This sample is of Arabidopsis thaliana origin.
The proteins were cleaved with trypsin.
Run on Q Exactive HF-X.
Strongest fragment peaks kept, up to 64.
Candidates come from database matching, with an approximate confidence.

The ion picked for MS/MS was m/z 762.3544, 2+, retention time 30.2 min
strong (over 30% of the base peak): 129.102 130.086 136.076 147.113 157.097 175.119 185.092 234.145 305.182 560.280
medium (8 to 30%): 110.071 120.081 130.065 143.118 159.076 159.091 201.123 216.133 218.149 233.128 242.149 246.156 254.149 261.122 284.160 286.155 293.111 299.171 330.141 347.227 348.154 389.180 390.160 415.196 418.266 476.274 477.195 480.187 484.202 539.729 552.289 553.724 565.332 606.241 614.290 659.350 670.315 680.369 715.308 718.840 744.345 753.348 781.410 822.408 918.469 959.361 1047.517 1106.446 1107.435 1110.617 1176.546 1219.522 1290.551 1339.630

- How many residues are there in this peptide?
  It has 13 residues.

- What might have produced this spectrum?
  SPYQ(+0.98)EHTDFLASK, 0.99

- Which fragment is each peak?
  - 110.07: H immonium
- 120.08: F immonium
- 129.10: y1-H2O
- 130.09: y1-NH3
- 136.08: Y immonium
- 147.11: y1
- 157.10: a2
- 159.08: int AS
- 185.09: b2
- 216.13: y2-H2O
- 233.13: int PY-CO
- 234.15: y2
- 261.12: int PY
- 293.11: int YQ(+0.98)
- 305.18: y3
- 330.14: b3-H2O
- 348.15: b3
- 418.27: y4
- 477.20: b4
- 480.19: b8++
- 553.72: b9++
- 565.33: y5
- 606.24: b5
- 670.32: y11++
- 680.37: y6
- 718.84: y12++
- 753.35: parent-H2O++
- 781.41: y7
- 918.47: y8
- 959.36: b8
- 1047.52: y9
- 1106.45: b9
- 1176.55: y10
- 1219.52: b10
- 1290.55: b11
- 1339.63: y11